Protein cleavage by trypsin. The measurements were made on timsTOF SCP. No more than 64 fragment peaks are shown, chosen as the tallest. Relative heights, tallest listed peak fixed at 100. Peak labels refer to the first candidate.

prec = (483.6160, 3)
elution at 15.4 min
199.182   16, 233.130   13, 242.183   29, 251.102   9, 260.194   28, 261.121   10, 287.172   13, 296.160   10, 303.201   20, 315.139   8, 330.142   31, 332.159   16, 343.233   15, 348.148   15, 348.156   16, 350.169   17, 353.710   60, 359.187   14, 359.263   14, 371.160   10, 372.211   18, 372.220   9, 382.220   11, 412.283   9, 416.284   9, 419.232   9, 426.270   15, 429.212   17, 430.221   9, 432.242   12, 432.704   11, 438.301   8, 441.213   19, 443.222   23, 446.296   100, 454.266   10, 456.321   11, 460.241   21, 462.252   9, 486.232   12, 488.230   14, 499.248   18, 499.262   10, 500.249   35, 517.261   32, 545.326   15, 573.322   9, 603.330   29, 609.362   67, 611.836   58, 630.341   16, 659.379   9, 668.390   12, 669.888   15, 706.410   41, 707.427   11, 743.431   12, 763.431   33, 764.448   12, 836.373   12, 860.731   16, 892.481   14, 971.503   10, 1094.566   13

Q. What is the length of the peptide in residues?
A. A total of 13 residues.

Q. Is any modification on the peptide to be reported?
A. No, nothing to report.

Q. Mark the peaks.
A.
- 260.194: y2 +LK
- 359.263: y3 +V
- 446.296: y4 +S
- 609.362: y5 +Y
- 706.410: y6 +P
- 353.710: y6^2
- 763.431: y7 +G
- 382.220: y7^2
- 892.481: y8 +E
- 1094.566: y10 +TT
- 611.836: y11^2 +K
- 668.390: y12^2 +I
- 456.321: b4
- 743.431: b7 +TEG
- 372.220: b7^2
- 603.330: y11-NH3^2
- 659.379: y12-H2O^2
- 438.301: b4-H2O
- 199.182: a2
- 233.130: internal-PY-CO
- 251.102: internal-YS
- 261.121: internal-PY
- 330.142: internal-PYS-H2O
- 332.159: internal-YSV-H2O
- 343.233: internal-IKT
- 348.156: internal-PYS
- 350.169: internal-YSV
- 460.241: internal-KTTE

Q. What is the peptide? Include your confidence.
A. IIKTTEGPYSVLK
How sure: very strong, 99%